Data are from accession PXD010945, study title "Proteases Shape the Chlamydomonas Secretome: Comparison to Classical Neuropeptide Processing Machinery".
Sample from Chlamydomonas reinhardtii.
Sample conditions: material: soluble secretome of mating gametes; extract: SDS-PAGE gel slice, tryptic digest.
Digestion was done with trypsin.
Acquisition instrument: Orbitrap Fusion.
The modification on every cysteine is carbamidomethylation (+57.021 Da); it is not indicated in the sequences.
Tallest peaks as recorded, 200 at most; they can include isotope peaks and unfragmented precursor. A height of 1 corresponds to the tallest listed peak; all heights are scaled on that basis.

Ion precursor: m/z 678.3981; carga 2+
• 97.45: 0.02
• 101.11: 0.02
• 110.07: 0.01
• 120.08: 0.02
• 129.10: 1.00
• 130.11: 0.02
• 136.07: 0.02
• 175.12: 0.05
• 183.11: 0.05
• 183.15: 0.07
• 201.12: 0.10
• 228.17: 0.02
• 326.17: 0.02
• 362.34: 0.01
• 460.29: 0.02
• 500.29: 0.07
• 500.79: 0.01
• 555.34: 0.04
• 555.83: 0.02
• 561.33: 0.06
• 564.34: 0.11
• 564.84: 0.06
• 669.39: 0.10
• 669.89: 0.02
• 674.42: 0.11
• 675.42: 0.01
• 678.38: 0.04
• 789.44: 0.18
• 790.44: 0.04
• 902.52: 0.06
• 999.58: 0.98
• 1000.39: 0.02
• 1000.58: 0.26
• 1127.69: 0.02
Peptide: EVKPIDITATLR [0.99]
Mass error: -0.3 ppm
Bond coverage: 8 of 11
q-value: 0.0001
Measured neutral mass: 1354.782 Da
Order taken from the database: E1-V2, A9-L11
Peak labels: {"101.11": "immonium K", "175.12": "y1", "201.12": "a2", "228.17": "internal-VK", "326.17": "internal-PID", "460.29": "y4", "500.29": "y9 2+", "500.79": "y9 2+ isotope", "555.34": "y10-H2O 2+", "555.83": "y10-NH3 2+", "561.33": "y5", "564.34": "y10 2+", "564.84": "y10 2+ isotope", "669.39": "precursor-H2O 2+", "669.89": "precursor-H2O 2+ isotope", "674.42": "y6", "675.42": "y6 isotope", "789.44": "y7", "790.44": "y7 isotope", "902.52": "y8", "999.58": "y9", "1000.58": "y9 isotope"}